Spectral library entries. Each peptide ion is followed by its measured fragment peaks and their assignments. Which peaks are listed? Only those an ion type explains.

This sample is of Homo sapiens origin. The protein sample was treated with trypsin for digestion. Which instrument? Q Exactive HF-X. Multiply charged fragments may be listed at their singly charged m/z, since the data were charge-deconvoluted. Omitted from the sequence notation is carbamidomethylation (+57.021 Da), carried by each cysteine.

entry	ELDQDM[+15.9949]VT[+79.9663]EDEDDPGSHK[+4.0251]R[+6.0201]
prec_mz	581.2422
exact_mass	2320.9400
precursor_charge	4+
[215.139,143] = a2+
[225.123,98] = b2-H2O+
[243.134,138] = b2+
[313.258,23] = y2+
[328.113,26] = int. DDP
[330.167,36] = a3+
[337.211,25] = y6-H2O++
[340.151,159] = b3-H2O+
[359.120,31] = int. DQD
[403.729,26] = y7++
[450.321,30] = y3+
[475.129,26] = int. DEDD
[516.761,29] = y9-H2O++
[594.374,73] = y5+
[691.425,1000] = y6+
[806.461,23] = y7+
[921.486,23] = y8+
[1050.522,53] = y9+
[1165.543,71] = y10+
[1377.625,177] = y12-H3PO4+
[1476.707,58] = y13-H3PO4+
$$$$
Assignment confidence: 99%